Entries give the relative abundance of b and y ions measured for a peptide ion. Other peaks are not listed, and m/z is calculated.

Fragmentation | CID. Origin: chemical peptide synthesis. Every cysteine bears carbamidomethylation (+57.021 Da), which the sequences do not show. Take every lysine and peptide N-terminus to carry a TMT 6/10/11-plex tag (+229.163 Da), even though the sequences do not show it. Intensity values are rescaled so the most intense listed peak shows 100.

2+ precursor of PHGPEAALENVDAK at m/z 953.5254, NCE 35
376.276   15% "y1"
445.240   2% "b7++"
447.313   100% "y2"
464.282   29% "b2"
521.303   23% "b3"
544.811   1% "y8++"
562.340   17% "y3"
618.356   2% "b4"
623.325   3% "b10++"
661.408   7% "y4"
672.859   2% "b11++"
693.377   10% "y11++"
721.888   1% "y12++"
730.373   2% "b12++"
747.399   29% "b5"
765.891   2% "b13++"
775.451   26% "y5"
790.418   7% "y13++"
818.436   21% "b6"
889.473   28% "b7"
904.494   17% "y6"
1002.557   15% "b8"
1017.578   17% "y7"
1088.615   22% "y8"
1131.600   24% "b9"
1159.652   26% "y9"
1245.642   11% "b10"
1288.695   2% "y10"
1344.711   14% "b11"
1385.747   32% "y11"
1442.769   48% "y12"
1459.738   99% "b12"
1530.775   10% "b13"
1579.828   8% "y13"

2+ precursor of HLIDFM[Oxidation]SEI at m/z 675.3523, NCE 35
348.177   2% "y3"
354.716   2% "b4++"
367.229   2% "b1"
428.250   7% "b5++"
480.313   6% "b2"
495.212   3% "y4"
501.768   34% "b6++"
545.284   17% "b7++"
593.397   17% "b3"
609.805   100% "b8++"
642.280   4% "y5"
708.424   11% "b4"
757.307   2% "y6"
855.493   10% "b5"
870.391   1% "y7"
983.475   1% "y8"
1002.528   13% "b6"
1089.560   3% "b7"

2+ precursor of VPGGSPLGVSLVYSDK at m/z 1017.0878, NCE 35
329.239   20% "b1"
376.276   28% "y1"
483.313   1% "b3"
491.303   4% "y2"
540.334   2% "b4"
570.329   1% "y8++"
578.335   10% "y3"
598.840   2% "y9++"
627.366   9% "b5"
703.908   6% "y11++"
724.419   1% "b6"
741.398   26% "y4"
747.424   1% "y12++"
804.446   1% "y14++"
837.503   7% "b7"
840.466   17% "y5"
852.972   100% "y15++"
894.525   6% "b8"
953.551   13% "y6"
993.593   12% "b9"
1040.583   27% "y7"
1080.625   4% "b10"
1139.651   7% "y8"
1193.709   7% "b11"
1196.672   16% "y9"
1292.778   9% "b12"
1309.756   2% "y10"
1406.809   21% "y11"
1455.841   5% "b13"
1493.841   2% "y12"
1542.873   1% "b14"
1550.863   3% "y13"
1607.884   3% "y14"
1657.900   20% "b15"
1704.937   65% "y15"

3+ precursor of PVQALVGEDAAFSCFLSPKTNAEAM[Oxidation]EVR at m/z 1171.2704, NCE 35
554.350   17% "b3"
625.387   17% "b4"
738.471   33% "b5"
745.895   17% "y11++"
789.411   8% "y12++"
837.540   42% "b6"
894.561   8% "b7"
1023.604   17% "b8"
1043.019   8% "y16++"
1116.553   8% "y17++"
1138.631   100% "b9"
1152.072   17% "y18++"
1187.590   42% "y19++"
1209.668   8% "b10"
1238.669   8% "b19++"
1280.705   17% "b11"
1338.136   33% "y22++"
1387.670   17% "y23++"
1427.773   25% "b12"
1444.212   8% "y24++"
1446.254   17% "b23++"
1479.731   17% "y25++"
1481.773   8% "b24++"
1490.783   25% "y11"
1514.805   17% "b13"
1543.760   8% "y26++"
1577.815   17% "y12"
1619.812   17% "b26++"
1669.346   25% "b27++"
1934.988   8% "b16"

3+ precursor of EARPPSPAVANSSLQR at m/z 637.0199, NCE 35
252.150   4% "y4++"
293.679   6% "b3++"
303.178   4% "y2"
342.206   10% "b4++"
359.213   15% "b1"
390.732   2% "b5++"
416.262   8% "y3"
430.250   10% "b2"
434.248   25% "b6++"
473.259   2% "y9++"
482.774   58% "b7++"
503.294   12% "y4"
518.293   19% "b8++"
521.786   15% "y10++"
565.302   4% "y11++"
567.827   33% "b9++"
586.351   27% "b3"
590.326   15% "y5"
603.346   21% "b10++"
613.828   12% "y12++"
660.367   37% "b11++"
662.354   29% "y13++"
704.369   56% "y6"
740.405   6% "y14++"
747.399   100% "b13++"
775.406   94% "y7"
803.941   62% "b14++"
867.489   8% "b6"
867.970   90% "b15++"
874.474   23% "y8"
945.511   12% "y9"
964.541   4% "b7"
1035.578   4% "b8"
1042.564   46% "y10"
1129.596   4% "y11"
1134.647   2% "b9"
1323.702   12% "y13"

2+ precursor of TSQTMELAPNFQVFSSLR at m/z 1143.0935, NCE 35
331.218   1% "b1"
418.250   2% "b2"
462.267   3% "y4"
546.308   7% "b3"
549.291   1% "y9++"
609.336   5% "y5"
647.356   13% "b4"
708.404   5% "y6"
778.397   14% "b5"
836.462   5% "y7"
907.439   54% "b6"
977.988   2% "y17++"
983.531   8% "y8"
1020.523   53% "b7"
1091.560   83% "b8"
1097.574   10% "y9"
1194.627   100% "y10"
1265.664   44% "y11"
1302.656   4% "b10"
1378.748   35% "y12"
1449.724   3% "b11"
1507.790   15% "y13"
1577.783   3% "b12"
1638.831   10% "y14"
1676.852   5% "b13"
1739.879   6% "y15"
1823.920   1% "b14"
1867.937   2% "y16"
1910.952   2% "b15"
1954.969   5% "y17"